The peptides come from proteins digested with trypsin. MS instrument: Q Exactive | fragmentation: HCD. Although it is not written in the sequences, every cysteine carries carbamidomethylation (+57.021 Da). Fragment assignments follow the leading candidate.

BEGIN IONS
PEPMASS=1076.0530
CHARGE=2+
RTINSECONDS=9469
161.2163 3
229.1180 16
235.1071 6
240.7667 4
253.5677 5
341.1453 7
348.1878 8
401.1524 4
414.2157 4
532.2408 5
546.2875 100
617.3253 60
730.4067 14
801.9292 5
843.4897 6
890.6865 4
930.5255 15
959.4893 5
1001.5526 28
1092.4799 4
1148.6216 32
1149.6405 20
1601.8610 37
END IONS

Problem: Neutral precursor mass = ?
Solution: Neutral mass: 2150.091 Da; formula: (m/z − 1.00728) × 2.

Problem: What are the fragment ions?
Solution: 348.19 -> y3 +SNK | 546.29 -> y5 +PT | 617.33 -> y6 +A | 730.41 -> y7 +I | 843.49 -> y8 +L | 930.53 -> y9 +S | 1001.55 -> y10 +A | 1148.62 -> y11 +F | 1601.86 -> y15 | 229.12 -> b2 +LD | 532.24 -> b5-H2O | 235.11 -> internal FS | 341.15 -> internal PEN

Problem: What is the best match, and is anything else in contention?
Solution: LDFSSPENLFASLIAPTSNK
Estimated confidence: very high, 99%

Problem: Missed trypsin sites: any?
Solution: Zero.

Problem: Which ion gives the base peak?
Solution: The ion observed at m/z 546.2875 is y5. It represents the last 5 residues (PTSNK), charge 1+.

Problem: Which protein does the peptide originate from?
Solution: Bifunctional lysine-specific demethylase and histidyl-hydroxylase (NEMVEDRAFT_v1g230798, A7SRW5), residues 39 to 58.